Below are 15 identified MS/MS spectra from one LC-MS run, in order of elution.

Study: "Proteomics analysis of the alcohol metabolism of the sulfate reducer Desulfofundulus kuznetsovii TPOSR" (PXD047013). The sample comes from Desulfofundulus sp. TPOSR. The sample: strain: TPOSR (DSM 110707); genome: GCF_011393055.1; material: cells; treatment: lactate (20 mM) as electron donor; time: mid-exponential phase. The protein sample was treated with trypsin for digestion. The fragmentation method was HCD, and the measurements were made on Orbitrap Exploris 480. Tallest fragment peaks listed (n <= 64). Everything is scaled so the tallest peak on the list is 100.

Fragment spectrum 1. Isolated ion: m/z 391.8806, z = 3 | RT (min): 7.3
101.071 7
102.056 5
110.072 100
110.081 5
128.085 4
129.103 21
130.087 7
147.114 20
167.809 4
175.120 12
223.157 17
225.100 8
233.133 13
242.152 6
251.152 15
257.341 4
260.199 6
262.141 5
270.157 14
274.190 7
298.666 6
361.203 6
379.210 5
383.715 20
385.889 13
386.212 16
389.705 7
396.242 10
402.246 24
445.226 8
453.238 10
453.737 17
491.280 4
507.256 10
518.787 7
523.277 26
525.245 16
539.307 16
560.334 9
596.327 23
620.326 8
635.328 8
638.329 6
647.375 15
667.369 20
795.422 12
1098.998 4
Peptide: HLQQAGHQVR (very high)
Error: +3.1 ppm; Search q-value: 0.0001; Protein: Cobalt-precorrin 5A acetaldehyde-lyase (SAMN02745219_00951, A0A1M6DK56)
Explained peaks: 110.072 (H immonium) | 402.246 (y3) | 596.327 (y5) | 667.369 (y6) | 453.737 (y8-NH3 2+) | 223.157 (a2) | 539.307 (y4) | 251.152 (b2) | 270.157 (y4 2+) | 795.422 (y7) | 175.120 (y1) | 635.328 (b6) | 389.705 (y7-NH3 2+) | 518.787 (y9 2+) | 101.071 (Q immonium) | 274.190 (y2) | 361.203 (b3-H2O) | 298.666 (y5 2+) | 242.152 (int. LQ) | 379.210 (b3)

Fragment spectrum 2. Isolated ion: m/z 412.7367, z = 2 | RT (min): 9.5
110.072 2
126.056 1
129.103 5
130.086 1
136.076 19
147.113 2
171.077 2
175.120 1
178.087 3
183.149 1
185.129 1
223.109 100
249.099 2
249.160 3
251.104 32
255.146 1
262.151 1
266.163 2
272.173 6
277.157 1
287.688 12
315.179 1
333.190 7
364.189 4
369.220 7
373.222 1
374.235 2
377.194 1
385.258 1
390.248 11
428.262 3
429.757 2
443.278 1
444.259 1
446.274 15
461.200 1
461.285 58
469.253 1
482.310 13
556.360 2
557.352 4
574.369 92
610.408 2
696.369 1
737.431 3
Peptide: SYLASRK (very high)
Error: +4.4 ppm; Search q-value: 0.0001
Explained peaks: 223.109 (a2) | 574.369 (y5) | 461.285 (y4) | 251.104 (b2) | 136.076 (Y immonium) | 287.688 (y5 2+) | 390.248 (y3) | 369.220 (y6 2+) | 129.103 (y1-H2O) | 364.189 (b3) | 249.160 (int. YL-CO) | 428.262 (int. LASR) | 737.431 (y6) | 556.360 (y5-H2O) | 147.113 (y1) | 444.259 (y4-NH3) | 315.179 (int. ASR) | 277.157 (int. YL) | 443.278 (y4-H2O) | 185.129 (int. LA) | 373.222 (y3-NH3) | 130.086 (y1-NH3)

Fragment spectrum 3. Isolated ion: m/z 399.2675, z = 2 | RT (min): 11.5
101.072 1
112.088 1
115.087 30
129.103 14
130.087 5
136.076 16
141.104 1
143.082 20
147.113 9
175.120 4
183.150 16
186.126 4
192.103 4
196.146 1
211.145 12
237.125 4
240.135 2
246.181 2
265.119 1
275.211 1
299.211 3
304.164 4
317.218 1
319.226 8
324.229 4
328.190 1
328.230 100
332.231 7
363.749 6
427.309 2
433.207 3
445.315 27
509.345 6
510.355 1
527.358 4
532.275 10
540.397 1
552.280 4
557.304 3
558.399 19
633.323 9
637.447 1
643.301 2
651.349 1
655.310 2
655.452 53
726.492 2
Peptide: AAPLLGKK (very high)
Error: +4.2 ppm; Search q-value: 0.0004; Protein: DUF262 domain-containing protein (SAMN02745219_00395, A0A1M6BD35)
Explained peaks: 328.230 (y6 2+) | 655.452 (y6) | 115.087 (a2) | 445.315 (y4) | 143.082 (b2) | 558.399 (y5) | 183.150 (int. PL-CO) | 129.103 (y1-H2O) | 211.145 (int. PL) | 147.113 (y1) | 332.231 (y3) | 363.749 (y7 2+) | 509.345 (int. PLLGK) | 130.087 (y1-NH3) | 324.229 (int. PLL) | 186.126 (int. GK) | 299.211 (int. LGK) | 726.492 (y7) | 240.135 (b3) | 275.211 (y2)

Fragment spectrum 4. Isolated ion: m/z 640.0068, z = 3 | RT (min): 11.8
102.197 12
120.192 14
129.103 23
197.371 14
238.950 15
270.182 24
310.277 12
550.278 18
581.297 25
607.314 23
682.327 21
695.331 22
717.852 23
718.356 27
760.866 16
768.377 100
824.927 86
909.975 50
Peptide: VGILTASDKGSRGEREDK (high)
Error: +3.6 ppm; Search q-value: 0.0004
Explained peaks: 768.377 (y14 2+) | 824.927 (y15 2+) | 909.975 (y17 2+) | 718.356 (y13 2+ isotope) | 581.297 (y10 2+) | 270.182 (b3) | 129.103 (a2) | 717.852 (y13 2+) | 682.327 (y12 2+) | 550.278 (y15 3+)

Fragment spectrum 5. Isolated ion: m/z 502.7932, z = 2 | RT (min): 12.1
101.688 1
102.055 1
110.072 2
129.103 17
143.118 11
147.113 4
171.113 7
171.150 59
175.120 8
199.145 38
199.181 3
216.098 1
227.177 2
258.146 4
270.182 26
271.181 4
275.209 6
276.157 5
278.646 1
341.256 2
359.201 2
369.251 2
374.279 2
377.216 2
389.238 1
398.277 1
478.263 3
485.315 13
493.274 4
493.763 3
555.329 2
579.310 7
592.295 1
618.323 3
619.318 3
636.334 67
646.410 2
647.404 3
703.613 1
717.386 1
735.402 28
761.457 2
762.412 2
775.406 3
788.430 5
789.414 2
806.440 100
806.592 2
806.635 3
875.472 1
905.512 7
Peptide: VVAVGTTTTR (very high)
Error: +5.6 ppm; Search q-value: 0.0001
Explained peaks: 806.440 (y8) | 636.334 (y6) | 171.150 (a2) | 199.145 (b2) | 735.402 (y7) | 270.182 (b3) | 143.118 (int. VA-CO) | 175.120 (y1) | 579.310 (y5) | 905.512 (y9) | 171.113 (int. VA) | 788.430 (y8-H2O) | 258.146 (int. VGT) | 618.323 (y6-H2O) | 478.263 (y4) | 789.414 (y8-NH3) | 377.216 (y3) | 369.251 (b4) | 341.256 (a4) | 359.201 (y3-H2O) | 717.386 (y7-H2O)

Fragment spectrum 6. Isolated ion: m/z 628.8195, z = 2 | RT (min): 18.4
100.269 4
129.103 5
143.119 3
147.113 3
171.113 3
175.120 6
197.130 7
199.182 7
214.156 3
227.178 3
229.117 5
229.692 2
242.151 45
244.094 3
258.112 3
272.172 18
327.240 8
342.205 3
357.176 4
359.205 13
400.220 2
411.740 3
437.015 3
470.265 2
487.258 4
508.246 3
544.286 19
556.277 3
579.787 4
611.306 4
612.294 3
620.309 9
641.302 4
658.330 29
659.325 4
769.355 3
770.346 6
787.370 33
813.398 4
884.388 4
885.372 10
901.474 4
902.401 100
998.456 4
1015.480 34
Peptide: AGLLDENGQSPR (very high)
Error: +7.0 ppm; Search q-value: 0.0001
Explained peaks: 902.401 (y8) | 242.151 (b3) | 1015.480 (y9) | 787.370 (y7) | 658.330 (y6) | 544.286 (y5) | 272.172 (y2) | 359.205 (y3) | 885.372 (y8-NH3) | 620.309 (precursor-NH3 2+) | 199.182 (int. LL-CO) | 175.120 (y1) | 770.346 (y7-NH3) | 229.117 (int. LD) | 884.388 (y8-H2O) | 641.302 (y6-NH3) | 998.456 (y9-NH3) | 143.119 (int. GL-CO) | 342.205 (int. LLD) | 227.178 (int. LL) | 508.246 (y9 2+) | 214.156 (a3) | 769.355 (y7-H2O) | 556.277 (y10-NH3 2+) | 244.094 (int. EN) | 171.113 (int. GL) | 470.265 (b5)

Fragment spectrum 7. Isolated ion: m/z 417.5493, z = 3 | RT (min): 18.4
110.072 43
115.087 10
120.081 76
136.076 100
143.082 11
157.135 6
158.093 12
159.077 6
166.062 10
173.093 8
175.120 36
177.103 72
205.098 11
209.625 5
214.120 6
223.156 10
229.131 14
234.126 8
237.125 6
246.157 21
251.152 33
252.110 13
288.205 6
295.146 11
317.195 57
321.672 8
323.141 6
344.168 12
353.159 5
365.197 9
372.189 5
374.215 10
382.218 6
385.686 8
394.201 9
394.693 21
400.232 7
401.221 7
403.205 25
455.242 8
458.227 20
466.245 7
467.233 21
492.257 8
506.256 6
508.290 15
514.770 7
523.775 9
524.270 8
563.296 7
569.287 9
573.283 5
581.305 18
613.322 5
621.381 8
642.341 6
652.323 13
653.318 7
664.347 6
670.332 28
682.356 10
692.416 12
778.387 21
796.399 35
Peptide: GFLHNTYTAAR (very high)
Error: +4.6 ppm; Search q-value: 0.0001
Explained peaks: 136.076 (Y immonium) | 120.081 (F immonium) | 177.103 (a2) | 317.195 (y3) | 110.072 (H immonium) | 175.120 (y1) | 796.399 (y7) | 251.152 (int. LH) | 670.332 (b6) | 246.157 (y2) | 778.387 (y7-H2O) | 467.233 (y8 2+) | 458.227 (y8-H2O 2+) | 581.305 (y5) | 229.131 (y2-NH3) | 652.323 (b6-H2O) | 252.110 (int. HN) | 158.093 (y1-NH3) | 205.098 (b2) | 143.082 (int. AA) | 682.356 (y6) | 223.156 (int. LH-CO) | 115.087 (int. AA-CO) | 365.197 (int. LHN) | 523.775 (y9 2+) | 569.287 (b5) | 173.093 (int. TA) | 455.242 (b4) | 466.245 (int. LHNT) | 563.296 (y5-H2O) | 400.232 (y4-H2O) | 514.770 (y9-H2O 2+) | 664.347 (y6-H2O) | 642.341 (a6) | 353.159 (int. HNT) | 209.625 (y4 2+)

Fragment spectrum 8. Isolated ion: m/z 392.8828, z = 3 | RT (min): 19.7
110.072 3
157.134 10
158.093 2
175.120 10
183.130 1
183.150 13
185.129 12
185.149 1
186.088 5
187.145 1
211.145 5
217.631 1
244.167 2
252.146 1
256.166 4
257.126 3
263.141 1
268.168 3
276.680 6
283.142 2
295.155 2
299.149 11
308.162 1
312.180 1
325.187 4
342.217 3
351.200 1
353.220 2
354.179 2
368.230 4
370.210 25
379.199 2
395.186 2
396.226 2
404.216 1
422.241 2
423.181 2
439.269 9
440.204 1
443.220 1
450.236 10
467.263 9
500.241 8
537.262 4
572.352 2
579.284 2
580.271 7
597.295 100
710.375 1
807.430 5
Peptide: LAANPIPGMHR (very high)
Error: +2.7 ppm; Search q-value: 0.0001; Protein: Aspartate aminotransferase (SAMN02745219_03478, A0A1M6MMJ2)
Explained peaks: 597.295 (y5) | 370.210 (b4) | 183.150 (int. PI-CO) | 185.129 (b2) | 299.149 (y5 2+) | 450.236 (b5-NH3) | 175.120 (y1) | 157.134 (a2) | 439.269 (a5) | 467.263 (b5) | 500.241 (y4) | 580.271 (y5-NH3) | 186.088 (int. AN) | 807.430 (y7) | 211.145 (int. PI) | 325.187 (int. NPI) | 256.166 (b3) | 257.126 (int. AAN) | 342.217 (a4) | 110.072 (H immonium) | 268.168 (int. IPG) | 423.181 (int. PGMH) | 283.142 (int. ANP) | 396.226 (int. ANPI) | 295.155 (y2-NH3) | 158.093 (y1-NH3) | 354.179 (int. AANP) | 422.241 (int. NPIP) | 710.375 (y6) | 312.180 (y2) | 404.216 (y7 2+) | 443.220 (y3)

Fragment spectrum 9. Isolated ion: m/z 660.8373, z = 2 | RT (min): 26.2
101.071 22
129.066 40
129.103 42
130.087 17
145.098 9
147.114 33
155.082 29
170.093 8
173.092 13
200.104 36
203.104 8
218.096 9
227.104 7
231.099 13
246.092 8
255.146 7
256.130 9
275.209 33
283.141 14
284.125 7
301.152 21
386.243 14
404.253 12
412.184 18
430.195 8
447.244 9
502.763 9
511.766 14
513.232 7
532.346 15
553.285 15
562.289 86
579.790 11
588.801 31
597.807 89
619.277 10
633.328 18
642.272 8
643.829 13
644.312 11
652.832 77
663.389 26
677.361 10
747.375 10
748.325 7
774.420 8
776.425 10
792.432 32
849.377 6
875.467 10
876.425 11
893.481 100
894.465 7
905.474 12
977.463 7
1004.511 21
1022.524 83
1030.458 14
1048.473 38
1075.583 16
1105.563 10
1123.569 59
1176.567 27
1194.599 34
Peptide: NMGLEVNTSSLR (high)
Error: +7.3 ppm; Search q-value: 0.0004; Protein: Histidinol-phosphatase (SAMN02745219_00960, A0A1M6DLH7)
Explained peaks: 1075.583 (y10) | 905.474 (y8) | 644.312 (b6) | 776.425 (y7) | 677.361 (y6) | 218.096 (a2) | 246.092 (b2)

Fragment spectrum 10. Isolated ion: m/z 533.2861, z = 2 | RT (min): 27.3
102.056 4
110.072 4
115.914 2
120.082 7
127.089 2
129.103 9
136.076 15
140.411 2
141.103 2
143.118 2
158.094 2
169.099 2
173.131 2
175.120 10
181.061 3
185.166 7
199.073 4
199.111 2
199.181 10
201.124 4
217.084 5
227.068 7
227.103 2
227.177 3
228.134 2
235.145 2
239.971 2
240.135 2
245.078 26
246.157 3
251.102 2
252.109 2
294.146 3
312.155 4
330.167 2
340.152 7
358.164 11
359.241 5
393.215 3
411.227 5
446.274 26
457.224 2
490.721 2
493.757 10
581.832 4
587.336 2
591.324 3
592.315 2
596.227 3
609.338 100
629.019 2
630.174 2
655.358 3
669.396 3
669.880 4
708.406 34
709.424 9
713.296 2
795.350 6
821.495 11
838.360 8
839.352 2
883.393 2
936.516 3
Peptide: EDLVYSIAR (very high)
Error: +7.0 ppm; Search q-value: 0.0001
Explained peaks: 609.338 (y5) | 708.406 (y6) | 245.078 (b2) | 446.274 (y4) | 136.076 (Y immonium) | 821.495 (y7) | 358.164 (b3) | 175.120 (y1) | 340.152 (b3-H2O) | 227.068 (b2-H2O) | 217.084 (a2) | 359.241 (y3) | 102.056 (a1) | 201.124 (int. SI) | 246.157 (y2) | 591.324 (y5-H2O) | 936.516 (y8) | 173.131 (int. SI-CO) | 158.094 (y1-NH3) | 251.102 (int. YS) | 592.315 (y5-NH3) | 330.167 (a3)

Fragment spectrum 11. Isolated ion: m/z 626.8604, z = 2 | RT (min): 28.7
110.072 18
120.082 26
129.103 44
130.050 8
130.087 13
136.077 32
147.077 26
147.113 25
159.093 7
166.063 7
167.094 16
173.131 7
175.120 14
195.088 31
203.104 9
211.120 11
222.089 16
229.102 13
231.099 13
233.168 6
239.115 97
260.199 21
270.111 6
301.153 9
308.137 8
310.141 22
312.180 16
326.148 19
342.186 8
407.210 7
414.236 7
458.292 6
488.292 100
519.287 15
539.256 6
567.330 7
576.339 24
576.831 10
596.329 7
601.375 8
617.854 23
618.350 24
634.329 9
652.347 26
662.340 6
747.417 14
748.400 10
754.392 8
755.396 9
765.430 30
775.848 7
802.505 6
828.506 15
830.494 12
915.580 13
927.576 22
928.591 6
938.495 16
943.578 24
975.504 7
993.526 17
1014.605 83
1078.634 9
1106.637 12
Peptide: THSVNLLPMIK (very high)
Error: +4.2 ppm; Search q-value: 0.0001
Explained peaks: 488.292 (y4) | 239.115 (b2) | 1014.605 (y9) | 129.103 (y1-H2O) | 765.430 (b7) | 652.347 (b6) | 147.113 (y1) | 618.350 (precursor-NH3 2+) | 576.339 (y10 2+) | 617.854 (precursor-H2O 2+) | 927.576 (y8) | 260.199 (y2) | 326.148 (b3) | 110.072 (H immonium) | 993.526 (b9) | 828.506 (y7) | 747.417 (b7-H2O) | 130.087 (y1-NH3) | 229.102 (int. PM) | 211.120 (a2) | 748.400 (b7-NH3) | 301.153 (int. SVN) | 634.329 (b6-H2O) | 308.137 (b3-H2O) | 342.186 (int. LPM) | 601.375 (y5) | 975.504 (b9-H2O) | 567.330 (y10-H2O 2+) | 407.210 (b4-H2O) | 414.236 (int. SVNL) | 539.256 (b5)

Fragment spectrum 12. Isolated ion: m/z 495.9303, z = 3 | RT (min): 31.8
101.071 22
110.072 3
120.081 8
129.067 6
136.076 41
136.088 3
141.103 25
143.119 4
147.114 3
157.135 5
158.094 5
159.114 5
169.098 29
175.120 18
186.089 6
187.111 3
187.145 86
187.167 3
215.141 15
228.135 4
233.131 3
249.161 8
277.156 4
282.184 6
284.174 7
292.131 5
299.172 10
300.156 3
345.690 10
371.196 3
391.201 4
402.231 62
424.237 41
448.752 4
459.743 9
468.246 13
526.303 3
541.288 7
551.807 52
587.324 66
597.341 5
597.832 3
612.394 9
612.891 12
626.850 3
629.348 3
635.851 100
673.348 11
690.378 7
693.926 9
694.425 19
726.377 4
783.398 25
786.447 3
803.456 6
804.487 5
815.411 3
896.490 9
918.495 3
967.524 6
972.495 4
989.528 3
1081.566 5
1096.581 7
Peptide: GAYLNALGEALEHK (very high)
Error: +4.5 ppm; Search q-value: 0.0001; Protein: Fatty-acyl-CoA synthase (SAMN02745219_02795, A0A1M6K6N0)
Explained peaks: 136.076 (Y immonium) | 783.398 (y7) | 101.071 (a2) | 299.172 (y5 2+) | 896.490 (y8) | 284.174 (y2) | 541.288 (y10 2+) | 967.524 (y9) | 129.067 (b2) | 597.341 (y5) | 1081.566 (y10) | 292.131 (b3) | 726.377 (y6) | 448.752 (y8 2+) | 526.303 (y4) | 597.832 (y11 2+) | 147.114 (y1) | 110.072 (H immonium)

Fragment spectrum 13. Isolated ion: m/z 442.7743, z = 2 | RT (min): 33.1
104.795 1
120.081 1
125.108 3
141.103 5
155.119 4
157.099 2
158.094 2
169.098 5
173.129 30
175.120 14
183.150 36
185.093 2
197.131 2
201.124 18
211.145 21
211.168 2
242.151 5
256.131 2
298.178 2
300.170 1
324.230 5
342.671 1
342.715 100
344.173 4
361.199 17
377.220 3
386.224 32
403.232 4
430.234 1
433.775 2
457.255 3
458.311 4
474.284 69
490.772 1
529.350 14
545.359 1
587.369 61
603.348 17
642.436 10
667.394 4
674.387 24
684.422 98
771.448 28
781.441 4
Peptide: LSPLLWR (very high)
Error: +6.9 ppm; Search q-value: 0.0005
Explained peaks: 342.715 (y5 2+) | 684.422 (y5) | 474.284 (y3) | 587.369 (y4) | 183.150 (int. PL-CO) | 173.129 (a2) | 771.448 (y6) | 211.145 (int. PL) | 201.124 (b2) | 361.199 (y2) | 175.120 (y1) | 324.230 (int. PLL) | 344.173 (y2-NH3) | 667.394 (y5-NH3) | 457.255 (y3-NH3) | 157.099 (int. SP-CO) | 185.093 (int. SP) | 158.094 (y1-NH3) | 298.178 (b3) | 300.170 (int. LW)

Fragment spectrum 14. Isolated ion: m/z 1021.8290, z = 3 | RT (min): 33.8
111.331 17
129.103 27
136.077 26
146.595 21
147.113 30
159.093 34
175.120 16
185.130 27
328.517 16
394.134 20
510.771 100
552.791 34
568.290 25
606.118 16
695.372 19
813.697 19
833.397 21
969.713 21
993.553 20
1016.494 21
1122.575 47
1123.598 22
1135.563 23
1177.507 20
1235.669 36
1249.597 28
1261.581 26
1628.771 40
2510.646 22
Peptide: IATPLRDPEEIYDDWNDPEVDKAYAK (high)
Error: +4.7 ppm; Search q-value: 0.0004; Protein: Uncharacterized protein (SAMN02745219_01215, A0A1M6EJ20)
Explained peaks: 510.771 (y9 2+) | 1122.575 (b10) | 1628.771 (b14) | 1235.669 (b11) | 552.791 (b10-H2O 2+) | 159.093 (W immonium) | 147.113 (y1) | 1249.597 (y11) | 185.130 (b2) | 129.103 (y1-H2O) | 136.077 (Y immonium) | 568.290 (y10 2+) | 1135.563 (y10) | 993.553 (b9) | 695.372 (y6)

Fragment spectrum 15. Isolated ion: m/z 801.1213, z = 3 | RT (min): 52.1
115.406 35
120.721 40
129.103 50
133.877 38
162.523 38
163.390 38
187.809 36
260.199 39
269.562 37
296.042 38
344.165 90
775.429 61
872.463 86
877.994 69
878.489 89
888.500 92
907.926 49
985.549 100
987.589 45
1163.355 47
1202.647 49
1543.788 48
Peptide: KAMLEDIAILTGGTVISEELGLK (high)
Error: +9.8 ppm; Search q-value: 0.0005
Explained peaks: 985.549 (b9) | 888.500 (y8) | 872.463 (b8) | 775.429 (y7) | 129.103 (y1-H2O) | 987.589 (y9) | 260.199 (y2)